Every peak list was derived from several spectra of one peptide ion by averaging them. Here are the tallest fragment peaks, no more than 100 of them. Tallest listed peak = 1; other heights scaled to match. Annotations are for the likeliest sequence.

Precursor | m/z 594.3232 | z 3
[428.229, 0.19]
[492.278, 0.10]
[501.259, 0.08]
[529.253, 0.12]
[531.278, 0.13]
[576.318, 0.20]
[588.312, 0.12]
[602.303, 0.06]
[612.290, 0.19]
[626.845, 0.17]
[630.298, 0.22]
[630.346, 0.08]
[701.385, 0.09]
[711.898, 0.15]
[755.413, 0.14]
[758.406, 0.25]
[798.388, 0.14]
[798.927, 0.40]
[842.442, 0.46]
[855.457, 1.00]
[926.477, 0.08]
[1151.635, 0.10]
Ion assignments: {"531.278": "y4+", "630.346": "y5+ +V", "701.385": "y6+ +A", "758.406": "y7+ +G", "855.457": "y8+ +P", "428.229": "y8++", "492.278": "y9++ +K", "1151.635": "y11+ +PA", "626.845": "y12++ +T", "711.898": "y14++ +GL", "755.413": "y15++ +S", "798.927": "y16++ +S", "842.442": "y17++ +S", "529.253": "b6+", "630.298": "b7+ +T", "798.388": "b9+ +PA", "926.477": "b10+ +K", "612.290": "b7-H2O+", "501.259": "a6+", "602.303": "a7+", "588.312": "precursor-H2O+++"}
Leading candidate: PSSSGLTPAKPGAVEVQR (confidence 0.99)
Explained intensity: 96%
Backbone bonds with an ion: 12 of 17

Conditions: Sample species: Zea mays. Ion dissociation was performed by CID.